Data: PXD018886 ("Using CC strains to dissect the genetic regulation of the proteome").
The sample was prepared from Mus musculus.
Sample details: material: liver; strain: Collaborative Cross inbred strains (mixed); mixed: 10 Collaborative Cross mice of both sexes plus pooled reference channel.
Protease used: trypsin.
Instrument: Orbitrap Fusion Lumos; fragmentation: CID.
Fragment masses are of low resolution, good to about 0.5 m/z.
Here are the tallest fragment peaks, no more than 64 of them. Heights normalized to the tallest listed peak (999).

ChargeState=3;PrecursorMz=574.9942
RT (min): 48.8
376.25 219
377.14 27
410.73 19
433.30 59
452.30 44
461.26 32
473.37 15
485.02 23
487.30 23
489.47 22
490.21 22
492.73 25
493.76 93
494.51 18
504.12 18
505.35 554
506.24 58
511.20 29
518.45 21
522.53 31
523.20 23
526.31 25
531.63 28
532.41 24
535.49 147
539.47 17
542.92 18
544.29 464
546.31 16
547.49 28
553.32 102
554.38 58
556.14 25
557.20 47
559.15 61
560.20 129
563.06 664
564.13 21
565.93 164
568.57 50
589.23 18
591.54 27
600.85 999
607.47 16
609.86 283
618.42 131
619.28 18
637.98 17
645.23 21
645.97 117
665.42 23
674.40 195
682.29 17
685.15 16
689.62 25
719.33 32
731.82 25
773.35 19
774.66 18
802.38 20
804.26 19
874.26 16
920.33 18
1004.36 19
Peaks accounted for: y1 +K[TMT6plex] at 376.25; y2 +E at 505.35; y3 +L at 618.42; y4 +T at 719.33; y6^2+ +TT at 461.26; b3 +[TMT6plex]-SGW at 560.20; b8^2+ at 553.32; b9^2+ +L at 609.86; b10^2+ +E at 674.40; y2-18 at 487.30; b7-18^2+ at 493.76; b8-18^2+ at 544.29; b9-18^2+ at 600.85; y1 M+1 at 377.14; y2 M+1 at 506.24; y3 M+1 at 619.28
Sequence: [TMT6plex]-SGWEITTTLEK[TMT6plex]
Conf.: 0.99
Modifications: a TMT 6/10/11-plex tag on the N-terminus and a TMT 6/10/11-plex tag on K11
Monoisotopic mass: 1721.9605 Da
Mass error: +0.1 ppm
Share of listed intensity explained: 60%
Backbone bonds with an ion: 6 of 10
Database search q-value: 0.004
From protein: Acetyl-coenzyme A thioesterase (Acot12, Q9DBK0)
Measured neutral mass: 1721.961 Da